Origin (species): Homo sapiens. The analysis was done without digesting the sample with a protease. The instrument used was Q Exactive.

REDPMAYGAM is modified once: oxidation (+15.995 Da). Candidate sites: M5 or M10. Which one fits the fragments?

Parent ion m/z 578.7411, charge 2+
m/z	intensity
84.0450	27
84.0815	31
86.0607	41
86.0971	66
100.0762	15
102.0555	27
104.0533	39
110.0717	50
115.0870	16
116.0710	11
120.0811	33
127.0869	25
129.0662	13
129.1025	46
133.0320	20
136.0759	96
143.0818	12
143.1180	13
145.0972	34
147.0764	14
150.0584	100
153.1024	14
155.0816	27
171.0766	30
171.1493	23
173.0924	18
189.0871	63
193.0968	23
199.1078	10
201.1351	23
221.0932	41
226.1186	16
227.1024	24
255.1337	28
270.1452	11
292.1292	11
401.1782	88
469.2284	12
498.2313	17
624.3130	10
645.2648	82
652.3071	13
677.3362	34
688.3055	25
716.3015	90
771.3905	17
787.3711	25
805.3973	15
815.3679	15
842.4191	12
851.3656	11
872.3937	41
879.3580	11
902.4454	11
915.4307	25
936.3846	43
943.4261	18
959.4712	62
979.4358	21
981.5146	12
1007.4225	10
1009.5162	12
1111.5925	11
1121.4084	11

The modification is on M5: REDPM[+15.9949]AYGAM. ion(s): y1 at 150.0584, b5 at 645.2648 and b6 at 716.3015 | fits: M5 | does not fit: M10.

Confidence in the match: near certain, 99%
Fragment ions:
84.0450: E-H2O immonium
102.0555: E immonium
104.0533: M immonium
136.0759: Y immonium
150.0584: y1
221.0932: y2
292.1292: internal-AYG
401.1782: b3
498.2313: b4
645.2648: b5
652.3071: b6-CH4SO
688.3055: a6
716.3015: b6
815.3679: b7-CH4SO
851.3656: a7
872.3937: b8-CH4SO
879.3580: b7
936.3846: b8
943.4261: b9-CH4SO
1007.4225: b9